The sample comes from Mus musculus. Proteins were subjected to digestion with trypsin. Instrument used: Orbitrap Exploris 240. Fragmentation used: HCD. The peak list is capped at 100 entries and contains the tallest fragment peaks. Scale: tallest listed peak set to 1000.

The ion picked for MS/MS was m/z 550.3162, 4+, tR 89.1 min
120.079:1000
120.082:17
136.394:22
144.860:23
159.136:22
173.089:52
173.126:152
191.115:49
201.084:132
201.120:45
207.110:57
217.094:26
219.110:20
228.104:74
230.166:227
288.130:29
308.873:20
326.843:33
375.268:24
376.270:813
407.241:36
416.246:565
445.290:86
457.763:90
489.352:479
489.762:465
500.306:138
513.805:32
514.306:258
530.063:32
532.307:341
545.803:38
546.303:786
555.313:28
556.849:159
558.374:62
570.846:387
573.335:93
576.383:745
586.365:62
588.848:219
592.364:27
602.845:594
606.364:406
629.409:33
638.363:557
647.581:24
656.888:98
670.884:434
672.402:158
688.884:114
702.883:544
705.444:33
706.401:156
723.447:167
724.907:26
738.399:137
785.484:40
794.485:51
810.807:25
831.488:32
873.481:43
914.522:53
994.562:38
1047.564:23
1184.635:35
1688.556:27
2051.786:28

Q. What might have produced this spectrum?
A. (tmt)-EK(tmt)DM(ox)LLAEAFSLK(tmt)
Reliability: almost certain

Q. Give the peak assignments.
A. Imm-F (120.079), internal AE-CO (173.089), internal SL-CO (173.126), internal AF-CO (191.115), internal AE (201.084), internal SL (201.120), internal AF (219.110), intact tag (230.166), y1 (376.270), b3-H2O²⁺ (407.241), b3²⁺ (416.246), y2 (489.352), b4²⁺ (489.762), b5²⁺ (546.303), y3-H2O (558.374), y3 (576.383), b6²⁺ (602.845), b7²⁺ (638.363), b8²⁺ (702.883), y4-H2O (705.444), y4 (723.447), b9²⁺ (738.399), y5 (794.485), b3 (831.488), b4-CH4SO (914.522), y7 (994.562)

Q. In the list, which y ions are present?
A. y1, y2, y3, y4, y5 and y7.

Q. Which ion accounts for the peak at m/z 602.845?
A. m/z 602.845 is labelled b6²⁺, which refers to the first 6 residues (EKDMLL), charge 2+.